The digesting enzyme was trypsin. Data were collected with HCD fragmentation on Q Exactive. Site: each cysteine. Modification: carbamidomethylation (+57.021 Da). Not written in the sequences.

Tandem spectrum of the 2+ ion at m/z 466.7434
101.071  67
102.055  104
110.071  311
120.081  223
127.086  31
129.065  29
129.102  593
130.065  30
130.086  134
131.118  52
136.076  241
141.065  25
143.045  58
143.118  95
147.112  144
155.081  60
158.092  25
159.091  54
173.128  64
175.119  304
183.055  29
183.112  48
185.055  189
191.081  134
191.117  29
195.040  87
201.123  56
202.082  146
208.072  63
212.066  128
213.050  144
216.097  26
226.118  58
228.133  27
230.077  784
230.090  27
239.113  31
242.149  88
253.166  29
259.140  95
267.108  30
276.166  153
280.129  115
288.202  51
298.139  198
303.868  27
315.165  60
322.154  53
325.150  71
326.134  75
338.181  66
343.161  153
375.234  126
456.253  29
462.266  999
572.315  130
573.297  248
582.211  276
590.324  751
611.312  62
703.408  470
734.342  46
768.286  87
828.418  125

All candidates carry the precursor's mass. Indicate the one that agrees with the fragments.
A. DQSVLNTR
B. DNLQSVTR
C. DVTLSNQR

Choice B, DNLQSVTR.

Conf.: secure, 99%
Fragment annotation: 175.119 y1 +R, 276.166 y2 +T, 375.234 y3 +V, 462.266 y4 +S, 590.324 y5 +Q, 703.408 y6 +L, 230.077 b2 +DN, 343.161 b3 +L, 158.092 y1-17, 259.140 y2-17, 572.315 y5-18, 573.297 y5-17, 212.066 b2-18, 213.050 b2-17, 325.150 b3-18, 326.134 b3-17, 202.082 a2, 315.165 a3, 173.128 int. VT-28, 183.112 int. VT-18, 201.123 int. VT, 216.097 int. QS, 228.133 int. NL, 242.149 int. LQ, 101.071 immonium Q